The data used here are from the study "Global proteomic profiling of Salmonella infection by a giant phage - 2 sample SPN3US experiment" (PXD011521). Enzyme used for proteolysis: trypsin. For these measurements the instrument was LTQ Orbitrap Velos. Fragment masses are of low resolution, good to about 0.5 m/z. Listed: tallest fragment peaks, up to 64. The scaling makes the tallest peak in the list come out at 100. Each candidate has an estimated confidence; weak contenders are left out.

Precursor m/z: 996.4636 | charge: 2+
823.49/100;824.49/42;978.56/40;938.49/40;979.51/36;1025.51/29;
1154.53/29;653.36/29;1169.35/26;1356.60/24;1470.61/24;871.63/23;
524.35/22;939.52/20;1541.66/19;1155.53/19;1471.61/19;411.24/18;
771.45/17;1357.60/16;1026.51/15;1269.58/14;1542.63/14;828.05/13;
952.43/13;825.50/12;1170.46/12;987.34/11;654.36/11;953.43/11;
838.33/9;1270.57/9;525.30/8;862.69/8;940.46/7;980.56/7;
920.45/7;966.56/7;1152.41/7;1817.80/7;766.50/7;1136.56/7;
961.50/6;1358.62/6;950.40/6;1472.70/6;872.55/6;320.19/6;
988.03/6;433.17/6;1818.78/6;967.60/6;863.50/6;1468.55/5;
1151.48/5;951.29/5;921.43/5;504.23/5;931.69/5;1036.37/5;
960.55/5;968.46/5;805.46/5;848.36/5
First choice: SYSIANSDESN[+0.9840]GIELHVR
Match confidence: 99%
PTMs: deamidation on N11; Calculated monoisotopic mass: 1990.9232 Da; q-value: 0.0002; Neutral mass: 1990.913 Da; Order not fixed by the main ion series: S1-Y2, H16-V17
Peak labels: 411.24 = y3 +HVR, 524.35 = y4 +L, 653.36 = y5 +E, 766.50 = y6 +I, 823.49 = y7 +G, 938.49 = y8 +N[+0.9840], 1025.51 = y9 +S, 1154.53 = y10 +E, 1269.58 = y11 +D, 1356.60 = y12 +S, 1470.61 = y13 +N, 1541.66 = y14 +A, 771.45 = y14++, 828.05 = y15++ +I, 871.63 = y16++ +S, 838.33 = b8, 1169.35 = b11 +ESN[+0.9840], 1468.55 = b14 +GIE, 1817.80 = b17 +LHV, 805.46 = y7-H2O, 920.45 = y8-H2O, 1136.56 = y10-H2O, 320.19 = b3-H2O, 433.17 = b4-H2O, 504.23 = b5-H2O, 950.40 = b9-NH3, 1036.37 = b10-H2O, 1151.48 = b11-H2O, 1152.41 = b11-NH3, 987.34 = precursor-H2O++, 525.30 = y4 iso1, 654.36 = y5 iso1, 824.49 = y7 iso1, 939.52 = y8 iso1, 1026.51 = y9 iso1, 1155.53 = y10 iso1, 1170.46 = b11 iso1, 1270.57 = y11 iso1, 1357.60 = y12 iso1, 1471.61 = y13 iso1, 1542.63 = y14 iso1, 1818.78 = b17 iso1